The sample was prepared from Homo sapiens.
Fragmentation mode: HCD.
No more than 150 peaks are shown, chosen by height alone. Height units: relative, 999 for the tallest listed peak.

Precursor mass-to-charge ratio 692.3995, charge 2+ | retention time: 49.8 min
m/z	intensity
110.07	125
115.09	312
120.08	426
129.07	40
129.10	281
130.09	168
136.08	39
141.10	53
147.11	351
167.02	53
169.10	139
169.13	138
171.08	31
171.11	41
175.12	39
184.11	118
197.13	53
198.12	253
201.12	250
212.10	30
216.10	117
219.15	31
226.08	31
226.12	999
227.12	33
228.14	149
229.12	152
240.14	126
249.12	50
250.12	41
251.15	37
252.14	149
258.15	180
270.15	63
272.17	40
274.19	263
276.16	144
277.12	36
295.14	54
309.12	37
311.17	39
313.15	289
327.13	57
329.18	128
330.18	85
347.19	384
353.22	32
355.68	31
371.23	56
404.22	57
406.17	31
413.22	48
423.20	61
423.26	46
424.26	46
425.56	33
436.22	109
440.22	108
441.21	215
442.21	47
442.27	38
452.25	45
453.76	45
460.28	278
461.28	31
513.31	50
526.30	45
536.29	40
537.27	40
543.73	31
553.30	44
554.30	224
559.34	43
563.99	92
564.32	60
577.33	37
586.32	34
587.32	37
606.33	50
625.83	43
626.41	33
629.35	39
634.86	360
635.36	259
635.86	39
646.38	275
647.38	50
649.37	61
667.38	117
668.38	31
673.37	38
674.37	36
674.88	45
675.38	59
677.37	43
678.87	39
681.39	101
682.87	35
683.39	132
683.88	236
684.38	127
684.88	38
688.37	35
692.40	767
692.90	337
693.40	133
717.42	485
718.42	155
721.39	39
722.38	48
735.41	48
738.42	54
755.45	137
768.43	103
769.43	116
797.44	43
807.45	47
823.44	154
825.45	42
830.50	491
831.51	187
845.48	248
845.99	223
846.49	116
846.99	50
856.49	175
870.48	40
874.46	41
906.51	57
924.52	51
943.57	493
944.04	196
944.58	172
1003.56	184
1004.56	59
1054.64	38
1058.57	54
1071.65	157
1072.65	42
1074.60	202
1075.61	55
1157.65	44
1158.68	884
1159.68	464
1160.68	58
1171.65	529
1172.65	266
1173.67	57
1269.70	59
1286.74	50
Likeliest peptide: PQSQLLASVIAEK (confident, 99%)
Modifications: none
Formula: C61H106N16O20
Error: +5.4 ppm
Intensity explained: 55%
Organism: Homo sapiens
Precursor neutral mass: 1382.784 Da
Residues the ladder does not order: none
What each peak is: b2 at 226.12 | y11 at 1158.68 | precursor++ at 692.40 | y8 at 830.50 | y7 at 717.42 | y11 M+1 at 1159.68 | y3 at 347.19 | y12-H2O++ at 634.86 | y1 at 147.11 | precursor++ M+1 at 692.90 | b3 at 313.15 | y1-H2O at 129.10 | y4 at 460.28 | y6 at 646.38 | y12-H2O++ M+1 at 635.36 | a2 at 198.12 | precursor-NH3++ at 683.88 | b5 at 554.30 | b4 at 441.21 | y8 M+1 at 831.51 | y2-H2O at 258.15 | y1-NH3 at 130.09 | y10 at 1071.65 | y7 M+1 at 718.42 | y2 at 276.16 | precursor-H2O++ at 683.39 | y3-H2O at 329.18 | precursor-NH3++ M+1 at 684.38 | QS internal at 216.10 | b6 at 667.38 | b6-H2O at 649.37 | b4-H2O at 423.20 | y12-NH3 at 1269.70 | y11 M+2 at 1160.68 | b9-H2O at 906.51 | LASV internal at 371.23 | b7 at 738.42 | b3-H2O at 295.14 | b9 at 924.52 | y12 at 1286.74 | y6 M+1 at 647.38 | a4 at 413.22 | b4 M+1 at 442.21 | b8-H2O at 807.45 | a5 at 526.30 | y5 at 559.34 | y10 M+1 at 1072.65 | b8 at 825.45 | b5-NH3 at 537.27 | b5-H2O at 536.29 | b7-NH3 at 721.39 | y6-NH3 at 629.35 | y12-H2O++ M+2 at 635.86 | precursor-NH3++ M+2 at 684.88 | y4-H2O at 442.27 | b2 M+1 at 227.12 | b6 M+1 at 668.38